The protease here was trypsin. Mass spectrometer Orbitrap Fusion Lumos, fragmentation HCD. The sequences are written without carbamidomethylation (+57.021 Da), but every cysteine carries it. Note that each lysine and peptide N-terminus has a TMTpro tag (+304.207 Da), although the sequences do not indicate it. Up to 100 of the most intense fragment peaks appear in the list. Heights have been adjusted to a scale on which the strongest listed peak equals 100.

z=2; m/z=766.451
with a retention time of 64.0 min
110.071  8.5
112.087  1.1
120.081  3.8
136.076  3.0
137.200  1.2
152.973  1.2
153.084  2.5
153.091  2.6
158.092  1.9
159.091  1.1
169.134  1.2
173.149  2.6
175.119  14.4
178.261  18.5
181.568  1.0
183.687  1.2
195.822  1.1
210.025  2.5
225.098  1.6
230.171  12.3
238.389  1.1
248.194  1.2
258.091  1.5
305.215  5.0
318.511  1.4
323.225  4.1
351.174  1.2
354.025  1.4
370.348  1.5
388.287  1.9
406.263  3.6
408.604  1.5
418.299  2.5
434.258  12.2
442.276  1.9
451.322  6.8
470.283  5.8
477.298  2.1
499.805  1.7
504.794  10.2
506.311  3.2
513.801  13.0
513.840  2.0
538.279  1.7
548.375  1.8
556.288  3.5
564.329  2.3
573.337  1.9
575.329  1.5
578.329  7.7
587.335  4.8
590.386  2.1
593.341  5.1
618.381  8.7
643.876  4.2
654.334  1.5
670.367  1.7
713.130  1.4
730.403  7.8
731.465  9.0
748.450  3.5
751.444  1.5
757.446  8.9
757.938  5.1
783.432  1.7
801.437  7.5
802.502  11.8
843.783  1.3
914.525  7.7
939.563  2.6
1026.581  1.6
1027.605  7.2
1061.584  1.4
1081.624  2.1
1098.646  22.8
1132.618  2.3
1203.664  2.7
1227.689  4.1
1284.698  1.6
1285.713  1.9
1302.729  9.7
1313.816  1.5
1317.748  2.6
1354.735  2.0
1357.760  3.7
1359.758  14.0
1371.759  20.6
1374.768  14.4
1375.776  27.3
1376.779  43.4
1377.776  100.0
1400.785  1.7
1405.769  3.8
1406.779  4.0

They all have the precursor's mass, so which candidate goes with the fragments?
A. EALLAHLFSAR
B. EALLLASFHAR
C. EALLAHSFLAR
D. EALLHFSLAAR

C
The matched b and y ions number 15 for A, 10 for B, 17 for C and 10 for D.

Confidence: almost certain
Peak identities: 175.119 y1 +R | 506.311 y4 +FLA | 593.341 y5 +S | 730.403 y6 +H | 801.437 y7 +A | 914.525 y8 +L | 1027.605 y9 +L | 1098.646 y10 +A | 434.258 b1 +E | 618.381 b3 +AL | 731.465 b4 +L | 802.502 b5 +A | 939.563 b6 +H | 470.283 b6^2 | 513.801 b7^2 +S | 587.335 b8^2 +F | 643.876 b9^2 +L | 158.092 y1-17 | 575.329 y5-18 | 783.432 y7-18 | 1081.624 y10-17 | 504.794 b7-18^2 | 578.329 b8-18^2 | 406.263 a1 | 477.298 a2 | 590.386 a3 | 757.446 parent-18^2 | 757.938 parent-17^2 | 110.071 immonium H | 112.087 immonium R-17 | 120.081 immonium F | 305.215 intact tag